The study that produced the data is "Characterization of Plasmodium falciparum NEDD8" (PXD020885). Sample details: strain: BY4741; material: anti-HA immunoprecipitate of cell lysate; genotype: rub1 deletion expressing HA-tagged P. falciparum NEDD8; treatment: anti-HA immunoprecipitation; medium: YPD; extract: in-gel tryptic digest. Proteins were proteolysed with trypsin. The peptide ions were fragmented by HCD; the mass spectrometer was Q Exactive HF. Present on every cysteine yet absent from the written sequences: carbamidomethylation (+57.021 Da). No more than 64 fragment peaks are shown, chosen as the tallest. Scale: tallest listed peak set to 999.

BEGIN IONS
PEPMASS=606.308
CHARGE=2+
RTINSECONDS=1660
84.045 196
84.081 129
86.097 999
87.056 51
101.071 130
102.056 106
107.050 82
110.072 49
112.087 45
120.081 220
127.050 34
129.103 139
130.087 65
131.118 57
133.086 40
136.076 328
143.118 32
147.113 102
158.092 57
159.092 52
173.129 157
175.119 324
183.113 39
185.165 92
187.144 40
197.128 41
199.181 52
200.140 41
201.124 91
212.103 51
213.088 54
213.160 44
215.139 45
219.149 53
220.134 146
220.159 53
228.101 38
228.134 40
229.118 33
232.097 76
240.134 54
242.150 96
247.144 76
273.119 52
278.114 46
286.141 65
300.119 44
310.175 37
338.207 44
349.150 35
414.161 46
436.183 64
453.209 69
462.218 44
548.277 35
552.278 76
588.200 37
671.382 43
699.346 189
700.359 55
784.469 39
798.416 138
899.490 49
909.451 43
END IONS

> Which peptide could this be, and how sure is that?
GDLQVFVYDR 0.99

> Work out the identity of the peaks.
{"84.045": "imm. Q-NH3", "86.097": "imm. L/I", "101.071": "imm. Q", "112.087": "imm. R-NH3", "120.081": "imm. F", "136.076": "imm. Y", "158.092": "y1-NH3+", "175.119": "y1+", "200.140": "int(QV-CO)", "201.124": "int(DL-CO)", "219.149": "int(VF-CO)", "228.134": "int(QV)", "229.118": "int(DL)", "242.150": "int(LQ)", "247.144": "int(VF)", "273.119": "y2-NH3+", "286.141": "b3+", "436.183": "y3-NH3+", "453.209": "y3+", "552.278": "y4+", "699.346": "y5+", "798.416": "y6+", "909.451": "y7-NH3+"}

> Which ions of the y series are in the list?
y1, y3, y4, y5 and y6.